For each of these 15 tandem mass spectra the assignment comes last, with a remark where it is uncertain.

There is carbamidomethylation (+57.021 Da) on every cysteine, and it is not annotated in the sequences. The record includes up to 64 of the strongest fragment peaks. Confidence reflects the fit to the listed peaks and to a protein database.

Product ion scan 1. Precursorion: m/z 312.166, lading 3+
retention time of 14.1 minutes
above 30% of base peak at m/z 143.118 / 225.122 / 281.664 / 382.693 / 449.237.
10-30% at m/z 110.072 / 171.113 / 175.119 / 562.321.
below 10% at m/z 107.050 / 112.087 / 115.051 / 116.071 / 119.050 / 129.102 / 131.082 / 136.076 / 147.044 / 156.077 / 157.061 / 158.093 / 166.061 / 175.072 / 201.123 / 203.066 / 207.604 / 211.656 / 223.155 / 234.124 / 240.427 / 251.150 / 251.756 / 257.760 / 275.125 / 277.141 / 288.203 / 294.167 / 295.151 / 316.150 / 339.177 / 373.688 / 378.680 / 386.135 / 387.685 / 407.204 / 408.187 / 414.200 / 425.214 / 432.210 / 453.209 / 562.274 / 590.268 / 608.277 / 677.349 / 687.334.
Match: GLSDIHHR
Reliability: 99%
Identified fragments:
imm. H	110.07
imm. R-NH3	112.09
a2	143.12
y1-NH3	158.09
b2	171.11
int. SD-CO	175.07
y1	175.12
int. LS	201.12
int. SD	203.07
int. IH-CO	223.16
y3^2	225.12
int. IH	251.15
int. HH	275.13
y4^2	281.66
y2-H2O	294.17
y2-NH3	295.15
int. LSD	316.15
y5^2	339.18
y6-H2O^2	373.69
y6^2	382.69
y3-NH3	432.21
y3	449.24
int. SDIH	453.21
y4	562.32
y5	677.35

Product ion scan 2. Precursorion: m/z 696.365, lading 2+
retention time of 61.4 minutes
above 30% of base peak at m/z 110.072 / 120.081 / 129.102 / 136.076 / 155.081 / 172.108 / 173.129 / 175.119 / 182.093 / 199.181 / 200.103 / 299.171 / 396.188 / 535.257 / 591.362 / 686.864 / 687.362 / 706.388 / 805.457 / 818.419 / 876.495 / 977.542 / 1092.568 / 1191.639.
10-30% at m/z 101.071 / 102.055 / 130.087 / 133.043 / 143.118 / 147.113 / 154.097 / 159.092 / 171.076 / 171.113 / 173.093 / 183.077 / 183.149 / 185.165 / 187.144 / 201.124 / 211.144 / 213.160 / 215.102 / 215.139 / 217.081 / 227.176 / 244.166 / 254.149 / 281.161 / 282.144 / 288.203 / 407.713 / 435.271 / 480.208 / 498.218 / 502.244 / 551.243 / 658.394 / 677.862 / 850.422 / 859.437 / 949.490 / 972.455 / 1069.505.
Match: QAVDTAVDGVFIR with an M+1 precursor
Reliability: 90%
Identified fragments:
a1	101.07
imm. F	120.08
int. AV-CO	143.12
int. TA-H2O	155.08
int. AV	171.11
a2	172.11
int. TA	173.09
y1	175.12
b2-H2O	182.09
b2-NH3	183.08
b2	200.10
int. VD	215.10
int. DT	217.08
b3-H2O	281.16
b3-NH3	282.14
y2	288.20
b3	299.17
b4-H2O	396.19
y3	435.27
b5-NH3	498.22
y5	591.36
precursor-H2O^2	686.86
precursor-NH3^2	687.36
y6	706.39
y7	805.46
y8	876.50
y9	977.54
y10	1092.57
y11	1191.64

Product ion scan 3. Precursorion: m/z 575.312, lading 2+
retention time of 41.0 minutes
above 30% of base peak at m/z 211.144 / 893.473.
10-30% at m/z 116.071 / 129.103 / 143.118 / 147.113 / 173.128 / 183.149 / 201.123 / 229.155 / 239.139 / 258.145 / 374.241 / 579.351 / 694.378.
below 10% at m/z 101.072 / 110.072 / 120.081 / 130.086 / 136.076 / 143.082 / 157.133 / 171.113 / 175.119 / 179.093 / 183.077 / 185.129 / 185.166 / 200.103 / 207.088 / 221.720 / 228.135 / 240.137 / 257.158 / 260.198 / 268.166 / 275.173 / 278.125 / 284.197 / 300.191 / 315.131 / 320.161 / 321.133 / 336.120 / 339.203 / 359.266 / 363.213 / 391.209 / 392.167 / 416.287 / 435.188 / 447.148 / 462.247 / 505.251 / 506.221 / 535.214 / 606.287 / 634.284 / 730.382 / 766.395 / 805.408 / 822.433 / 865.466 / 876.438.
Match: [Acetyl]-TIAQDYGVLK
Reliability: 99%
Identified fragments:
imm. Q	101.07
a1	116.07
y1-H2O	129.10
y1-NH3	130.09
imm. Y	136.08
y1	147.11
a2	229.16
b2-H2O	239.14
y2	260.20
a3	300.19
int. AQD	315.13
int. YGV	320.16
int. DYG	336.12
y3	359.27
y4	416.29
int. DYGV	435.19
y5	579.35
y6	694.38
y7-NH3	805.41
y7	822.43
y8	893.47

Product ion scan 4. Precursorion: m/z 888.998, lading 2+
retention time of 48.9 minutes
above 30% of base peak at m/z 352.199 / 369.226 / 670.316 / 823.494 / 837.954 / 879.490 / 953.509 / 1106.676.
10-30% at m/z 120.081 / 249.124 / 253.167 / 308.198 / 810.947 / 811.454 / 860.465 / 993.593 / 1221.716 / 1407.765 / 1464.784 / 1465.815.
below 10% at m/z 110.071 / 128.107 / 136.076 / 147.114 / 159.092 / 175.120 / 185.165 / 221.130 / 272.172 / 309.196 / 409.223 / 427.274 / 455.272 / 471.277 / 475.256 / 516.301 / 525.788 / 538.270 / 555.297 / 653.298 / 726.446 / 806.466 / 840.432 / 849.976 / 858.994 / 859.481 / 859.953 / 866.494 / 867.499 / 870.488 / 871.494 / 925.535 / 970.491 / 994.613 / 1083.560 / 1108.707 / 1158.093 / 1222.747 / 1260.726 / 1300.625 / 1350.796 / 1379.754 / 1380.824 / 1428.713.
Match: [Carbamyl]-LRNEDLGLPPLFPPR
Reliability: 99%
Identified fragments:
imm. F	120.08
y1	175.12
y2	272.17
int. LPP	308.20
y3-NH3	352.20
y3	369.23
y4	516.30
b4-H2O	538.27
b5-H2O	653.30
y7-NH3	806.47
y14^2	810.95
y14^2 iso1	811.45
y7	823.49
y9	993.59
y10	1106.68
y11	1221.72
y13	1464.78

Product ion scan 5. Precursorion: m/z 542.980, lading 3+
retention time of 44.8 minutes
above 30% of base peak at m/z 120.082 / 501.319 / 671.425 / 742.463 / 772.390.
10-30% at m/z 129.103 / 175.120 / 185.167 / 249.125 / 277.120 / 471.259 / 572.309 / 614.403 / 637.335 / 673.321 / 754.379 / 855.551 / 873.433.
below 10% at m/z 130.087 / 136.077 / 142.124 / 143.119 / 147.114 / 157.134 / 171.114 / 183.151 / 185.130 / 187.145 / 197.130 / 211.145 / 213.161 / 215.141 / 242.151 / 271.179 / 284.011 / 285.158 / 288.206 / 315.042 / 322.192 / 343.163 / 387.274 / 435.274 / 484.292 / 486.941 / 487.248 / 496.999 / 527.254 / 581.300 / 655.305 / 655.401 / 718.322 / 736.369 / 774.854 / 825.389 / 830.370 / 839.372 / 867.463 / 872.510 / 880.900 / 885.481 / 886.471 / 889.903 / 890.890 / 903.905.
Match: Q[Deamidated]ATKDAGVIAGLNVLR
Reliability: 99%
Identified fragments:
int. GL-CO	143.12
int. IA-CO	157.13
int. GL	171.11
y1	175.12
int. IA	185.13
int. VI-CO	185.17
int. VI	213.16
int. IAG	242.15
y2-NH3	271.18
int. GLN	285.16
y2	288.21
int. DAGV	343.16
y3	387.27
y4-NH3	484.29
y4	501.32
b5-H2O	527.25
y5	614.40
b7-H2O	655.31
y6	671.43
b7	673.32
y7	742.46
b8-H2O	754.38
b8	772.39
y8	855.55
b9-H2O	867.46
b9	885.48

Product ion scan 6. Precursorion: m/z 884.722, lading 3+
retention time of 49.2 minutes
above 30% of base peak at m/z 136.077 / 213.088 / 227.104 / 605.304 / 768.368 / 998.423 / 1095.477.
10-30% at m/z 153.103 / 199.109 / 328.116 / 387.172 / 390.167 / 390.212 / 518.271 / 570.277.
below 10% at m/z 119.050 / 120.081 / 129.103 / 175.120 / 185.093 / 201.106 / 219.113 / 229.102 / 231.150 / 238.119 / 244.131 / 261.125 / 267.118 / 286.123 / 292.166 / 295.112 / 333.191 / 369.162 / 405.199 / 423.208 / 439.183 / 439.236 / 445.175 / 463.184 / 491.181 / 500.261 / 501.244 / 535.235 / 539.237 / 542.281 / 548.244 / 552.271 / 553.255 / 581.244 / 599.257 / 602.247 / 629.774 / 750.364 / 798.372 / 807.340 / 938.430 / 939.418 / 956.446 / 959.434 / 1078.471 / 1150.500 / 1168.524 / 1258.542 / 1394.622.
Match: KYMFPMGTPDPEYPDDYSQGGTR
Reliability: 99%
Identified fragments:
imm. F	120.08
imm. Y	136.08
y1	175.12
int. PD-CO	185.09
int. TP	199.11
int. PM-CO	201.11
int. PD	213.09
int. PE	227.10
int. PM	229.10
int. YP	261.13
int. YM-CO	267.12
int. PMG	286.12
b2	292.17
int. YM	295.11
int. PDD	328.12
y3	333.19
int. PMGT	387.17
int. PEY	390.17
y4	390.21
b3-H2O	405.20
b3	423.21
int. PDPE	439.18
int. YPDD	491.18
y5-H2O	500.26
y5-NH3	501.24
y5	518.27
y10-H2O^2	539.24
a4	542.28
y10^2	548.24
b4-H2O	552.27
b4-NH3	553.26
b4	570.28
int. PMGTPD	599.26
int. PDPEY	602.25
y6	605.30
y11^2	629.77
y7-H2O	750.36
y7	768.37
b6	798.37
b8-H2O	938.43
b8-NH3	939.42
b8	956.45
y9	998.42
y10	1095.48
b10	1168.52
y11	1258.54
b12	1394.62

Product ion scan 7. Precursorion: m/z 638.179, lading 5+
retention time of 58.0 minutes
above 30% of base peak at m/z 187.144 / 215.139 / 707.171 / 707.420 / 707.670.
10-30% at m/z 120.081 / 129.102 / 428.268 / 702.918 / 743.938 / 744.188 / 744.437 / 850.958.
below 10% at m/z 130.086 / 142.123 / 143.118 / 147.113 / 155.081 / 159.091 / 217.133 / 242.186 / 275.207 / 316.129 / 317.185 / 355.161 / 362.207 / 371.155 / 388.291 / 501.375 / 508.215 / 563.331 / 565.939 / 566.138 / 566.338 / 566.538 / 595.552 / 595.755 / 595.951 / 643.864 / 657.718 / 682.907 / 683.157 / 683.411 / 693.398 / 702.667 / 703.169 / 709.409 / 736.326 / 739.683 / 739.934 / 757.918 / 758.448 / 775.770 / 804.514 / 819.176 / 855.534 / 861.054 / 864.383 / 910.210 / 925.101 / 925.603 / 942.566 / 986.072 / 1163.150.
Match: TLFPGTDHIDQLKLILRLVGTPGAELLKK
Reliability: 90%
Identified fragments:
imm. F	120.08
y1-H2O	129.10
y1-NH3	130.09
y1	147.11
a2	187.14
b2	215.14
y2	275.21
int. PGAE	355.16
b3	362.21
int. PGTD	371.16
y3	388.29
y8^2	428.27
y4	501.38
int. PGTDH	508.22
y26^5	565.94
y26^5 iso1	566.14
y26^5 iso2	566.34
y26^5 iso3	566.54
b20^3	744.44
y15^2	804.51
y22^3	819.18
y8	855.53
y16^2	861.05
y25^3	910.21
y17^2	925.10
y17^2 iso1	925.60
y26^3	942.57

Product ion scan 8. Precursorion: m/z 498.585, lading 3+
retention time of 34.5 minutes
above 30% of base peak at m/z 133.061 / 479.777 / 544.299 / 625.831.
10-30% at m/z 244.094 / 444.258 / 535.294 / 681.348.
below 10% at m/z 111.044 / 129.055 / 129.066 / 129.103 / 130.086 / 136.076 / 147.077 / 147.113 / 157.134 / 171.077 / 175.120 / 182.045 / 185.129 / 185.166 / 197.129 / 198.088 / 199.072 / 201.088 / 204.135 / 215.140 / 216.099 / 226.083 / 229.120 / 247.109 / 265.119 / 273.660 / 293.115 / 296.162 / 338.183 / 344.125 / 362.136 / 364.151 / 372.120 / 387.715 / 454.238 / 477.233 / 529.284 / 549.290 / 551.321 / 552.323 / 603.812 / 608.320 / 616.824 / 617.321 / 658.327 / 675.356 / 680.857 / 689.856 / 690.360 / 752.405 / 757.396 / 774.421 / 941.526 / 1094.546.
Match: N[Deamidated]QYEALVETNRR
Reliability: 70%
Alternative assignments: NQ[Deamidated]YEALVETNRR - 30%
Too few site-determining ions to place the modification firmly.
Identified fragments (best match):
imm. Y	136.08
int. AL-CO	157.13
y1	175.12
int. AL	185.13
int. EA	201.09
a2	216.10
b2-H2O	226.08
int. VE	229.12
b2	244.09
int. YE-CO	265.12
y4^2	273.66
int. YE	293.12
y5^2	338.18
int. YEA	364.15
y6^2	387.72
y7^2	444.26
int. YEAL	477.23
y8^2	479.78
y4-NH3	529.28
y9-H2O^2	535.29
y9^2	544.30
y10-H2O^2	616.82
y10-NH3^2	617.32
y10^2	625.83
y5-NH3	658.33
y5	675.36
y11-H2O^2	680.86
y11-NH3^2	681.35
y11^2	689.86
y11^2 iso1	690.36
y6-NH3	757.40
y6	774.42
y8-NH3	941.53

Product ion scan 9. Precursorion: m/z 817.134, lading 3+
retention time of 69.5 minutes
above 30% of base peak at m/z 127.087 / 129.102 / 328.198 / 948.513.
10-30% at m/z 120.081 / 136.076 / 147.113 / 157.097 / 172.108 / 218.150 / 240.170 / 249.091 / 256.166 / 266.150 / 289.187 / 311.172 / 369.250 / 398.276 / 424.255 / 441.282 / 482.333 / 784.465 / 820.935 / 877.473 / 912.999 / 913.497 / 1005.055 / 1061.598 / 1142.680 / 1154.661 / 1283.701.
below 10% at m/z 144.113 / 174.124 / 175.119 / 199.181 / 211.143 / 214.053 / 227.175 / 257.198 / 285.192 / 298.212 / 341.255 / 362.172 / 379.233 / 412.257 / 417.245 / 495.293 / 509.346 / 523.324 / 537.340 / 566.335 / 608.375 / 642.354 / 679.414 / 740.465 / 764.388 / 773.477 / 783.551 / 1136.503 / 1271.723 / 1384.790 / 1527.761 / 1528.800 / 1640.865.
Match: [Carbamyl]-GVKLLAALLEDEGGSGRPLLQAAK
Reliability: 90%
Alternative assignments: GVK[Carbamyl]LLAALLEDEGGSGRPLLQAAK - 5%
Too few site-determining ions to place the modification firmly.
Identified fragments (best match):
y1-H2O	129.10
y1	147.11
a2	172.11
int. LL-CO	199.18
int. PL	211.14
y2	218.15
int. LL	227.18
int. LAA	256.17
y3	289.19
int. LLA	298.21
b3-NH3	311.17
b3	328.20
int. VKL	341.26
int. LLAA	369.25
y4	417.25
b4-NH3	424.26
b4	441.28
int. PLLQA	523.32
b5-NH3	537.34
b6-NH3	608.38
y13^2	642.35
b7-NH3	679.41
y7	740.47
y15^2	764.39
y16^2	820.94
y17^2	877.47
y18^2	913.00
y18^2 iso1	913.50
y19^2	948.51
y20^2	1005.06
y21^2	1061.60
y12	1154.66
y13	1283.70
y16	1640.87

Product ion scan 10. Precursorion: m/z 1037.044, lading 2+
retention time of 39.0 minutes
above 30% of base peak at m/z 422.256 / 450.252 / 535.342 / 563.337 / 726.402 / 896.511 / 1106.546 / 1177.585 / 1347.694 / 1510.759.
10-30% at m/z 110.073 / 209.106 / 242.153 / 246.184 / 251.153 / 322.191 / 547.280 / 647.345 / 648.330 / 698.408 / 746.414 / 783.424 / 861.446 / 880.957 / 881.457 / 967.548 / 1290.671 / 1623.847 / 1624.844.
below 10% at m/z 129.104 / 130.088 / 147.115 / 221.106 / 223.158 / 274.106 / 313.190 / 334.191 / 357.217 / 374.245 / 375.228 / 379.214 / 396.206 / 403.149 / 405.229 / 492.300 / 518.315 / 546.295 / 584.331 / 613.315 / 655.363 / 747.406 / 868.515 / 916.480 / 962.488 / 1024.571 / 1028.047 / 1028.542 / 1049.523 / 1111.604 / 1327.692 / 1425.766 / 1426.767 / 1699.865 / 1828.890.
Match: AGIAHLYGIAGSTN[Deamidated]VTGDQVK
Reliability: 75%
Alternative assignments: AGIAHLYGIAGSTNVTGDQ[Deamidated]VK - 25%
Too few site-determining ions to place the modification firmly.
Identified fragments (best match):
imm. H	110.07
y1-H2O	129.10
y1-NH3	130.09
y1	147.12
int. AH	209.11
int. HL-CO	223.16
b3	242.15
y2	246.18
int. HL	251.15
int. TGD	274.11
b4	313.19
int. IAH	322.19
y3-NH3	357.22
y3	374.25
int. GIAH	379.21
a5	422.26
b5	450.25
a6	535.34
y5	546.30
b6	563.34
y6	647.35
a7	698.41
b7	726.40
y7	746.41
b8	783.42
y8	861.45
a9	868.52
y17^2	880.96
y17^2 iso1	881.46
b9	896.51
y18^2	916.48
y9	962.49
b10	967.55
b11	1024.57
precursor-H2O^2	1028.05
precursor-NH3^2	1028.54
y10	1049.52
y11	1106.55
b12	1111.60
y12	1177.59
y13	1290.67
b14	1327.69
y14	1347.69
y15	1510.76
y16	1623.85
y16 iso1	1624.84
b18	1699.87

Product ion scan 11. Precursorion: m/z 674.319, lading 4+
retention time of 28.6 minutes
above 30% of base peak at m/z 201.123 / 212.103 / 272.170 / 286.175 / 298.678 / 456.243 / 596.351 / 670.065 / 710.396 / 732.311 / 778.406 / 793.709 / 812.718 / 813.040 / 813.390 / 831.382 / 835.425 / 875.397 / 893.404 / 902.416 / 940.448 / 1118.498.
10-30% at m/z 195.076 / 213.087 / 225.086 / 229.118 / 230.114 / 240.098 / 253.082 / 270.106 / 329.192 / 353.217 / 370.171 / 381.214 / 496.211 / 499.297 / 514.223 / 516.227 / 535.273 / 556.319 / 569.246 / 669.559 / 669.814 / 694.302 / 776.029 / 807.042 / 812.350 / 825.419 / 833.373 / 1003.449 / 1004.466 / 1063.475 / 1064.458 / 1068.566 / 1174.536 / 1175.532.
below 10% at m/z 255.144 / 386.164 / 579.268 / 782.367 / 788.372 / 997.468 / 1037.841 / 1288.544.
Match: [Acetyl]-NTLYLQMNSLRAEDTAVYYCAR
Reliability: 90%
Identified fragments:
a2	230.11
b2-H2O	240.10
y4	569.25
precursor-H2O^4	669.81
precursor-NH3^4	670.07
y5	732.31
y6	831.38
y7	902.42
y8	1003.45
y9	1118.50

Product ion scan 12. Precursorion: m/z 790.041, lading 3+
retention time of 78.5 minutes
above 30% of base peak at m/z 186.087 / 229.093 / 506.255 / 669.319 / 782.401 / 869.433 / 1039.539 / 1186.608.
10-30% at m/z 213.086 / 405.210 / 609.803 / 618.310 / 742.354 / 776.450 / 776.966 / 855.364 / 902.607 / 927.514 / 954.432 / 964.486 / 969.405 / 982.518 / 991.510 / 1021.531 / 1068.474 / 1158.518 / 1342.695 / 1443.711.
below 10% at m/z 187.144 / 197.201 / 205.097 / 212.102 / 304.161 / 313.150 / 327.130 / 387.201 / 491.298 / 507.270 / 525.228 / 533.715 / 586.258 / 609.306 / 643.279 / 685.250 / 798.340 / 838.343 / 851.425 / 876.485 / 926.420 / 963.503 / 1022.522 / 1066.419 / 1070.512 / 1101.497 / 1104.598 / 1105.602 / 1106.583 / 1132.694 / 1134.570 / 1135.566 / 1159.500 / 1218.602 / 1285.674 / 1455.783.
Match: [Carbamyl]-ANPDPNTCLGVFGLSLYTTER
Reliability: 99%
Identified fragments:
int. FG	205.10
int. NP	212.10
int. PD	213.09
b2	229.09
y2	304.16
int. PNT	313.15
int. NPD	327.13
y3-H2O	387.20
y3	405.21
y4	506.26
int. PDPNT	525.23
y5	669.32
y6	782.40
y7-H2O	851.43
y7	869.43
y17^2	964.49
y8	982.52
y9-H2O	1021.53
y9-NH3	1022.52
y9	1039.54
b10-NH3	1066.42
y19^2	1070.51
y10	1186.61
y11	1285.67
y12	1342.70
y13	1455.78

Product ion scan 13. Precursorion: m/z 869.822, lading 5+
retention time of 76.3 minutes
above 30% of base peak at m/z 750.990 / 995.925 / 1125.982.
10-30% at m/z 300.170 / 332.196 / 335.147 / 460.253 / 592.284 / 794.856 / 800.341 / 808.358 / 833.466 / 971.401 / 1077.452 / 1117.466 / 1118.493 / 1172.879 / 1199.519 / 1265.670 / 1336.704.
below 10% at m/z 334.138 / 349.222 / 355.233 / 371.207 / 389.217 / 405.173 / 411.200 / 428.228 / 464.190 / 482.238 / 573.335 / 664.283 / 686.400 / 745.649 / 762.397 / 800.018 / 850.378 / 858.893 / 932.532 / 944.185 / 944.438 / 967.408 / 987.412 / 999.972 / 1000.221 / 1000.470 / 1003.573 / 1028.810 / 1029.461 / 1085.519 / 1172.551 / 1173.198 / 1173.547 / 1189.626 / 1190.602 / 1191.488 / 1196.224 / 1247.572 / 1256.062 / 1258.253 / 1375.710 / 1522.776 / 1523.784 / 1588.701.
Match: AFIQLWAFDAVKGKCVLFPYGGCQGNGNKFYSEKECR
Reliability: 99%
Identified fragments:
int. LW	300.17
b3	332.20
int. AFD	334.14
y2	335.15
int. IQL	355.23
int. LWA	371.21
int. FIQ	389.22
int. AFDA	405.17
int. QLW	428.23
b4	460.25
y3	464.19
b5	573.34
y4	592.28
y17^3	664.28
y19^3	750.99
y13^2	794.86
y20^3	800.02
y6	808.36
y14-NH3^2	850.38
y14^2	858.89
y16^2	967.41
y17-NH3^2	987.41
y17^2	995.93
y18^2	1077.45
y19-NH3^2	1117.47
y8	1118.49
y19^2	1125.98
y30^3	1172.55
y30^3 iso1	1172.88
y31^3	1196.22
y20^2	1199.52
y21^2	1256.06
y32^3	1258.25
y13	1588.70

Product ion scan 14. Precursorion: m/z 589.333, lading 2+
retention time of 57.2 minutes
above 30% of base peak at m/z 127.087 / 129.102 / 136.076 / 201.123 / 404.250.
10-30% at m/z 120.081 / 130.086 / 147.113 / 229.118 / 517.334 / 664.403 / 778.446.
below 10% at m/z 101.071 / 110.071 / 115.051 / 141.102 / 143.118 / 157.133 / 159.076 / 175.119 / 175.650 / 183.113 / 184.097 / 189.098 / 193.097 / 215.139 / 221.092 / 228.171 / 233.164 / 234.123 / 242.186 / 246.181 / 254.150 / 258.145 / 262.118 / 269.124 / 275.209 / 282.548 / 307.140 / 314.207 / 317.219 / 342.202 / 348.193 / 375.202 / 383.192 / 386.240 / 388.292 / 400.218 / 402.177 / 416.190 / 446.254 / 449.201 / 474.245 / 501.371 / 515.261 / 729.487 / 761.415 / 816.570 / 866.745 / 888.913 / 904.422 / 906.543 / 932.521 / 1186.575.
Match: [Carbamyl]-DLKNFLSAVK
Reliability: 85%
Alternative assignments: DLK[Carbamyl]NFLSAVK - 10%
Too few site-determining ions to place the modification firmly.
Identified fragments (best match):
imm. F	120.08
y1-H2O	129.10
y1-NH3	130.09
y1	147.11
y2-H2O	228.17
y2	246.18
int. SAV	258.15
y3	317.22
int. FLS	348.19
int. NFL	375.20
b3-NH3	383.19
y4-H2O	386.24
b3	400.22
y4	404.25
y5	517.33
y6	664.40
y7-NH3	761.42
y7	778.45
y8	906.54

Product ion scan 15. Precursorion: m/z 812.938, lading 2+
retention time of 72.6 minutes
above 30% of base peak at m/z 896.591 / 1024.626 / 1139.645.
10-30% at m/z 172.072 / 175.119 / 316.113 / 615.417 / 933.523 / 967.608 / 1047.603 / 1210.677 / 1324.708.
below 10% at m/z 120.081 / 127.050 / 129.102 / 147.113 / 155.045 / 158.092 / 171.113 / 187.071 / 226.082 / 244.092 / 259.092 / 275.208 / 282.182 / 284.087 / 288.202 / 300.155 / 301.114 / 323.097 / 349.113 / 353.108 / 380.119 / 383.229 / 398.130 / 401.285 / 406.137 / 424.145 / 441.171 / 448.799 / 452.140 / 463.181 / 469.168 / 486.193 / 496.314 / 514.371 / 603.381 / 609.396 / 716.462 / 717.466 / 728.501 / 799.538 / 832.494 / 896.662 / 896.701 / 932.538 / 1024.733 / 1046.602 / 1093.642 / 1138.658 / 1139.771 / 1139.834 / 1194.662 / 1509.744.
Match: GNENAN[Deamidated]GAPAITLLIR
Reliability: 98%
Identified fragments:
b2-NH3	155.05
y1-NH3	158.09
b2	172.07
y1	175.12
int. AN[Deamidated]G	244.09
int. PAI	282.18
b3-NH3	284.09
y2	288.20
b3	301.11
int. PAIT	383.23
b4-NH3	398.13
y3	401.29
y8^2	448.80
b5-NH3	469.17
b5	486.19
int. PAITL	496.31
y4	514.37
int. PAITLL	609.40
y5	615.42
y6	728.50
y7	799.54
y8	896.59

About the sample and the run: The sample material stems from Homo sapiens. Digestion of the proteins employed trypsin. The peptide ions were fragmented by HCD.